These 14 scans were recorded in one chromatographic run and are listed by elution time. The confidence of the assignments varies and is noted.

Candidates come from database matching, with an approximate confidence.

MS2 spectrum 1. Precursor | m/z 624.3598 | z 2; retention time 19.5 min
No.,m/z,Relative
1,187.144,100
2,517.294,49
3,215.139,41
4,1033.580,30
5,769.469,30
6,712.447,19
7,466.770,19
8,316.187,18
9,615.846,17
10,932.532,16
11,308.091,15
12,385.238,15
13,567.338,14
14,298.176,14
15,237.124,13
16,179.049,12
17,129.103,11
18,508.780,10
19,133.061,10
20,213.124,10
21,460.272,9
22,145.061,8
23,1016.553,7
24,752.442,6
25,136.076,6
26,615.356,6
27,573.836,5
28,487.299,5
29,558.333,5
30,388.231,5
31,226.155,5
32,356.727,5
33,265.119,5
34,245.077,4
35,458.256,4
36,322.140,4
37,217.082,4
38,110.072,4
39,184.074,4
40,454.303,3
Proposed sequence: TITYGPKVVRN
Probability correct: 99%
Alternatives: none close
Identified fragments:
133.061 → y1
136.076 → imm(Y)
187.144 → a2
215.139 → b2
226.155 → internal-PK
237.124 → internal-TY-CO
265.119 → internal-TY
298.176 → b3-H2O
316.187 → b3
322.140 → internal-TYG
356.727 → y6 2+
385.238 → y7 2+
388.231 → y3
458.256 → y8-NH3 2+
466.770 → y8 2+
487.299 → y4
508.780 → y9-NH3 2+
517.294 → y9 2+
558.333 → b10 2+
573.836 → y10 2+
615.356 → p-H2O 2+
615.846 → p-NH3 2+
712.447 → y6
752.442 → y7-NH3
769.469 → y7
932.532 → y8
1016.553 → y9-NH3
1033.580 → y9

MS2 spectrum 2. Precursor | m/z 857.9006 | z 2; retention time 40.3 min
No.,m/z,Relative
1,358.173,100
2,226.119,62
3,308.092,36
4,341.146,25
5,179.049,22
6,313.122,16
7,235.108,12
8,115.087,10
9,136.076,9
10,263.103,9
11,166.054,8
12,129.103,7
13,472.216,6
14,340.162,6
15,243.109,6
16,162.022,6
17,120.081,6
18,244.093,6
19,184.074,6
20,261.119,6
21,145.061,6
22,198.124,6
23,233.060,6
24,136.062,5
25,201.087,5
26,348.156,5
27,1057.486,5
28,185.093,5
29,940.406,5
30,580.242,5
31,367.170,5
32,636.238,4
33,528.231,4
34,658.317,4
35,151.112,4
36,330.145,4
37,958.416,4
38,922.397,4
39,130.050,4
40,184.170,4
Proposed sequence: SPYSYSTTAVVSNPQN
Probability correct: 90%
Alternatives: none close
Identified fragments:
136.076 → imm(Y)
185.093 → b2
198.124 → internal-PQ-CO
226.119 → internal-PQ
243.109 → y2-H2O
244.093 → y2-NH3
261.119 → y2
330.145 → b3-H2O
340.162 → y3-H2O
341.146 → y3-NH3
348.156 → b3
358.173 → y3
472.216 → y4
580.242 → b5-H2O
658.317 → y6
940.406 → b9-H2O
958.416 → b9
1057.486 → b10

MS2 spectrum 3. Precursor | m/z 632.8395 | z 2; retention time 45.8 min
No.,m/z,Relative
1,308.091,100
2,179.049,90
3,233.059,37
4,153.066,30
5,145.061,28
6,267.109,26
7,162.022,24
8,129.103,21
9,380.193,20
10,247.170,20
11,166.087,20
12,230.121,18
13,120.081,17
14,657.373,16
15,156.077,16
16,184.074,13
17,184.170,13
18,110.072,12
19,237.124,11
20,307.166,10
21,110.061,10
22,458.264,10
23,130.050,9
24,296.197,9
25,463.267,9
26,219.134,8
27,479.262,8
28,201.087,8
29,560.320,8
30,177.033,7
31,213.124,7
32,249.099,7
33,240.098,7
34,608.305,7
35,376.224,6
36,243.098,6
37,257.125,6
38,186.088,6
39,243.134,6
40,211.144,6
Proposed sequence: (+42.01)-SHLVEPPPPLH
Probability correct: 99%
Alternatives: none close
Identified fragments:
110.072 → imm(H)
130.050 → b1
156.077 → y1
249.099 → b2-H2O
267.109 → b2
380.193 → b3
463.267 → y4
479.262 → b4
560.320 → y5
608.305 → b5
657.373 → y6

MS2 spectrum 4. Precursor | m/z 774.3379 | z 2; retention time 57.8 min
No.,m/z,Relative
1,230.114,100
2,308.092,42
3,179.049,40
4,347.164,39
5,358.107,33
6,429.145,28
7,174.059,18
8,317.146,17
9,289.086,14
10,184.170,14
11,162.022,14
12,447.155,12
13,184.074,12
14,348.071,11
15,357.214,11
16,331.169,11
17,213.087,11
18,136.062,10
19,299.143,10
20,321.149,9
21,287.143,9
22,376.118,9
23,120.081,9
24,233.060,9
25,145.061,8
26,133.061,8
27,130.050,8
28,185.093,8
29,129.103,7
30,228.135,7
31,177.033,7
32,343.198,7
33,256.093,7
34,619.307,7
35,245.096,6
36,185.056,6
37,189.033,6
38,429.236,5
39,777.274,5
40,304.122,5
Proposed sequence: (+42.01)-MDSASQDINLNSPN
Probability correct: 99%
Alternatives: none close
Identified fragments:
133.061 → y1
174.059 → b1
185.093 → internal-SP
213.087 → y2-NH3
228.135 → internal-IN
230.114 → y2
289.086 → b2
317.146 → y3
358.107 → b3-H2O
376.118 → b3
429.145 → b4-H2O
447.155 → b4
777.274 → b7

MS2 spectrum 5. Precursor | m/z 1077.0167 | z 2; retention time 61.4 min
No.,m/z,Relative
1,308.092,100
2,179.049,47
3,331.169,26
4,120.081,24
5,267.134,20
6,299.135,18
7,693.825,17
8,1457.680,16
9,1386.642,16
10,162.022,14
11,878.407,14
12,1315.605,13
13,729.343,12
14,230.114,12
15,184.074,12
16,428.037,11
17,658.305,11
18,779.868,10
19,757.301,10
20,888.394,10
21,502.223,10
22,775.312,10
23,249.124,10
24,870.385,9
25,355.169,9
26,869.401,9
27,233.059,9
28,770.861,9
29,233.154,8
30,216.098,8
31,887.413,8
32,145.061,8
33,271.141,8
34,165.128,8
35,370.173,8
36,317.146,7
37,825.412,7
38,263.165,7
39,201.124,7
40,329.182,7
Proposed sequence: AAQGQYVHTGSSGAAATQSLFT
Probability correct: 90%
Alternatives: none close
Identified fragments:
120.081 → imm(F)
216.098 → internal-SGA
249.124 → y2-H2O
267.134 → y2
271.141 → b3
299.135 → internal-TQS-H2O
317.146 → internal-TQS
329.182 → internal-QSL
658.305 → b14 2+
693.825 → b15 2+
729.343 → b16 2+
770.861 → b17-H2O 2+
779.868 → b17 2+
878.407 → b19-H2O 2+
887.413 → b19 2+
1315.605 → b14
1386.642 → b15
1457.680 → b16

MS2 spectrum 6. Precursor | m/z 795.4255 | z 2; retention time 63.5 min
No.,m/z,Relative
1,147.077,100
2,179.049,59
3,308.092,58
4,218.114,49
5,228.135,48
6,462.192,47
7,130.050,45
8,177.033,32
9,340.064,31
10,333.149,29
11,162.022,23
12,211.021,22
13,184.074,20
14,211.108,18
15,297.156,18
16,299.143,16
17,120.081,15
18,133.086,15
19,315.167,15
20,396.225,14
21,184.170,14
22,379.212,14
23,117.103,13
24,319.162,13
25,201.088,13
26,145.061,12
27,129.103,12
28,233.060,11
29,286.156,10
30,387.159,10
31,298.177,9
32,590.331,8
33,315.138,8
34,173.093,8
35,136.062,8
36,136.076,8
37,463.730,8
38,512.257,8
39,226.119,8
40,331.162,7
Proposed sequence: VQSVIDKASETLTAQ
Probability correct: 90%
Alternatives: none close
Identified fragments:
130.050 → y1-NH3
147.077 → y1
201.088 → y2-NH3
211.108 → b2-NH3
218.114 → y2
228.135 → b2
297.156 → b3-H2O
315.167 → b3
319.162 → y3
396.225 → b4-H2O

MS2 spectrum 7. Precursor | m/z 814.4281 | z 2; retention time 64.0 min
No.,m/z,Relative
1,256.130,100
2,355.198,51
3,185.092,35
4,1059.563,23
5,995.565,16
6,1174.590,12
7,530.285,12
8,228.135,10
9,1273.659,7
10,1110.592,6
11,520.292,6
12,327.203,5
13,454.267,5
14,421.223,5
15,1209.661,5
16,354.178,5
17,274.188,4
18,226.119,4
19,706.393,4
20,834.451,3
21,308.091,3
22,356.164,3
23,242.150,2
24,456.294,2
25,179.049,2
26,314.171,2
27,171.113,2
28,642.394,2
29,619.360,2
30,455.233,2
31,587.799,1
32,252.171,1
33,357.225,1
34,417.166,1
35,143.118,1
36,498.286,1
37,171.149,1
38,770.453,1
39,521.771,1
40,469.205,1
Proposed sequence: (+42.01)-AAAVVDPQQSVVM(+15.99)RV
Probability correct: 99%
Alternatives: none close
Identified fragments:
143.118 → internal-AV-CO
171.113 → internal-AV
185.092 → b2
226.119 → internal-PQ
228.135 → a3
242.150 → internal-AAV
256.130 → b3
274.188 → y2
314.171 → internal-VVD
327.203 → a4
354.178 → internal-PQQ
355.198 → b4
357.225 → y3-CH4SO
421.223 → y3
454.267 → b5
456.294 → y4-CH4SO
469.205 → internal-DPQQ
498.286 → y9-CH4SO 2+
520.292 → y4
521.771 → y9-NH3 2+
530.285 → y9 2+
587.799 → y10 2+
619.360 → y5
642.394 → y6-CH4SO
706.393 → y6
770.453 → y7-CH4SO
834.451 → y7
995.565 → y9-CH4SO
1059.563 → y9
1110.592 → y10-CH4SO
1174.590 → y10
1209.661 → y11-CH4SO
1273.659 → y11

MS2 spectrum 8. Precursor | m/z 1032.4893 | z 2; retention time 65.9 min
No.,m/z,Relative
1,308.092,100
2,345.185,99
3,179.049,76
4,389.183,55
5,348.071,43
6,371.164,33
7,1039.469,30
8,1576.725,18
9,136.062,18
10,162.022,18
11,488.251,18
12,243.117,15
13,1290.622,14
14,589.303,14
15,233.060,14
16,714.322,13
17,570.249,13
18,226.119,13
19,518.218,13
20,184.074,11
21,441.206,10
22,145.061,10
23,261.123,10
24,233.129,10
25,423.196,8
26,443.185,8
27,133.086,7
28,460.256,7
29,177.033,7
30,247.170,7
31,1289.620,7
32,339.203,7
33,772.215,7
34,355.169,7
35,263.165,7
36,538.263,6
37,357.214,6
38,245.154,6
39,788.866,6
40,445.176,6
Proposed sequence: PYQVPSGPAGAPPMPGGPHSY
Probability correct: 90%
Alternatives: none close
Identified fragments:
226.119 → internal-GPA
233.129 → a2
243.117 → b2-H2O
261.123 → b2
389.183 → b3
460.256 → a4
488.251 → b4
714.322 → y7
788.866 → y17 2+
1039.469 → y10
1576.725 → y17

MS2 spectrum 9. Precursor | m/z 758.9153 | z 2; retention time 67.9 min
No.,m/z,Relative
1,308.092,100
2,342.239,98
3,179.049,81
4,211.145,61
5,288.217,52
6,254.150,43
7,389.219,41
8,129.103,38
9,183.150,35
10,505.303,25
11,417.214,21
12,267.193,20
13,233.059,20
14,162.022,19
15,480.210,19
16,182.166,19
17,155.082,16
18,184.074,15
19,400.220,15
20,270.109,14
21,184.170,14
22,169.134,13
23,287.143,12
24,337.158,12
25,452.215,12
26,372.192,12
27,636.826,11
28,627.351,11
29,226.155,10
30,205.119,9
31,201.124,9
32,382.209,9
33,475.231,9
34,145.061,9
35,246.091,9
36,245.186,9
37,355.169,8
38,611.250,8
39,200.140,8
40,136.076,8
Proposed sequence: (+42.01)-SAKAISEQTGKELL
Probability correct: 60%
Alternatives: none of these (40%)
Identified fragments:
245.186 → y2
382.209 → b4-H2O
400.220 → b4
636.826 → b12 2+

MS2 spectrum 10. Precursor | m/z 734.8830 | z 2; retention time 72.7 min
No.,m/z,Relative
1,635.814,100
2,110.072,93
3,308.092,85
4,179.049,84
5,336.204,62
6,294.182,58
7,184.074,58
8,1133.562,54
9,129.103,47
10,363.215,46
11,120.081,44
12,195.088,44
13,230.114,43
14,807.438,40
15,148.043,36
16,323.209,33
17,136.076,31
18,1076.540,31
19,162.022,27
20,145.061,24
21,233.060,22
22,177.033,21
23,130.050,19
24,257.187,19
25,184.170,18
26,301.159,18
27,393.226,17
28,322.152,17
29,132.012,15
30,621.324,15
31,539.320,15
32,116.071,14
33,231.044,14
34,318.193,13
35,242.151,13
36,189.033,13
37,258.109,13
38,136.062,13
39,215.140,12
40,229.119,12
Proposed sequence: VVHGPGDIRLENY
Probability correct: 90%
Alternatives: none close
Identified fragments:
110.072 → imm(H)
136.076 → imm(Y)
318.193 → b3-H2O
336.204 → b3
393.226 → b4
635.814 → y11 2+
807.438 → y6
1076.540 → y9
1133.562 → y10

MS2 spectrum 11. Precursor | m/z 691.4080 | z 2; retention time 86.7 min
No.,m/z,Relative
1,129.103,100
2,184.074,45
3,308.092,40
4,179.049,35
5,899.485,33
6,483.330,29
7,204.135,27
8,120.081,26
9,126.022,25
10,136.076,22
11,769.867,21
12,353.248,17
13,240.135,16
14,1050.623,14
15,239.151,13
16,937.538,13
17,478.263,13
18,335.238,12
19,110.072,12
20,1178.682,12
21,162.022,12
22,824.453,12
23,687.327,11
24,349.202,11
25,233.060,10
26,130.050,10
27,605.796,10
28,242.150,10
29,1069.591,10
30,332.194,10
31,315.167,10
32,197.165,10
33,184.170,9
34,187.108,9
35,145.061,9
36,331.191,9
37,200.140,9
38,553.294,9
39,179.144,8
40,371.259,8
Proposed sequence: KAIGLPEDLIQKG
Probability correct: 99%
Alternatives: none close
Identified fragments:
187.108 → y2-NH3
200.140 → b2
204.135 → y2
242.150 → internal-AIG
315.167 → y3-NH3
332.194 → y3
483.330 → b5
824.453 → b8
899.485 → y8
937.538 → b9
1050.623 → b10
1069.591 → y10
1178.682 → b11

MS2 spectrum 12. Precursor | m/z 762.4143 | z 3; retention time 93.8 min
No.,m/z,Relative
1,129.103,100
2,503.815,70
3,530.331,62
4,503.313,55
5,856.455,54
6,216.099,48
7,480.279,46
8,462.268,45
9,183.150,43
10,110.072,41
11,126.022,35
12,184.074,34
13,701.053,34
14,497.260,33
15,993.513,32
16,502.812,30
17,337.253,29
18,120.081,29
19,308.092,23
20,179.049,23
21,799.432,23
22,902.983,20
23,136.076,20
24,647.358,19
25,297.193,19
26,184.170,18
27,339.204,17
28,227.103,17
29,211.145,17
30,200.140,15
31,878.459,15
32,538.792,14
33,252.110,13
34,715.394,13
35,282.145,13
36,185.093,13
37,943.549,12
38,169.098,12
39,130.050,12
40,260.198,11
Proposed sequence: (+42.01)-AAPAKGENLSLVVHGPGDIRLE
Probability correct: 90%
Alternatives: none close
Identified fragments:
110.072 → imm(H)
130.050 → y1-H2O
185.093 → b2
282.145 → b3
297.193 → internal-PAK
497.260 → y9 2+
530.331 → y4
538.792 → b11-H2O 2+
701.053 → y20 3+
715.394 → b14 2+
799.432 → y7
856.455 → y8
878.459 → b18 2+
902.983 → y17 2+
993.513 → y9

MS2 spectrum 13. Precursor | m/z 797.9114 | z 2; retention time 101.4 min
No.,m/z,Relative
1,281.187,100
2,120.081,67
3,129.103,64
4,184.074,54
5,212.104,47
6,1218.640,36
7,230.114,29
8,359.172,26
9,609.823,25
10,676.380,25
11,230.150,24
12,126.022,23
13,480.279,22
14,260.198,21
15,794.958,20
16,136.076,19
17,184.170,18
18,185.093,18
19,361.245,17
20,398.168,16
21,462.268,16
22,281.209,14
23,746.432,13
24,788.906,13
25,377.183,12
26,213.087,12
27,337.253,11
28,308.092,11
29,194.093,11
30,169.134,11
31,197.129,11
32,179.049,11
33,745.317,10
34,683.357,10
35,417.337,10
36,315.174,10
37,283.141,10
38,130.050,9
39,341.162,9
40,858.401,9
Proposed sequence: QTFPNADFAEITKL
Probability correct: 90%
Alternatives: none close
Identified fragments:
120.081 → imm(F)
212.104 → b2-H2O
213.087 → b2-NH3
230.114 → b2
260.198 → y2
283.141 → internal-PNA
359.172 → b3-H2O
361.245 → y3
377.183 → b3
398.168 → internal-PNAD
609.823 → y11 2+
683.357 → y12 2+
788.906 → p-H2O 2+
1218.640 → y11

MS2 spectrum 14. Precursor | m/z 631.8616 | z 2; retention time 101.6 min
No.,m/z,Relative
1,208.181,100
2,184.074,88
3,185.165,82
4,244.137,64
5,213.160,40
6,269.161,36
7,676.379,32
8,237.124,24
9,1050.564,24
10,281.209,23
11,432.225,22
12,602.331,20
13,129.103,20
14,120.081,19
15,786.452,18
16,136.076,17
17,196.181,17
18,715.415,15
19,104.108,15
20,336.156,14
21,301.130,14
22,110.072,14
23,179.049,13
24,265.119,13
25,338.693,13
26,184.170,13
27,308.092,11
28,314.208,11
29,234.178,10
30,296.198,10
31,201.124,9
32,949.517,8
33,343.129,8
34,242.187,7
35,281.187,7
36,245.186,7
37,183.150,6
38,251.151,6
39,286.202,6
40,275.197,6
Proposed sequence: IVTYALGIYHL
Probability correct: 99%
Alternatives: none close
Identified fragments:
110.072 → imm(H)
136.076 → imm(Y)
185.165 → a2
213.160 → b2
251.151 → y2-H2O
269.161 → y2
296.198 → b3-H2O
314.208 → b3
336.156 → internal-TYA
432.225 → y3
602.331 → y5
715.415 → y6
786.452 → y7
949.517 → y8
1050.564 → y9

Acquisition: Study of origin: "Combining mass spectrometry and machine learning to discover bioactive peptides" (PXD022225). organism=Mus musculus. No protease digestion was performed before the peptides were measured. These are HCD spectra.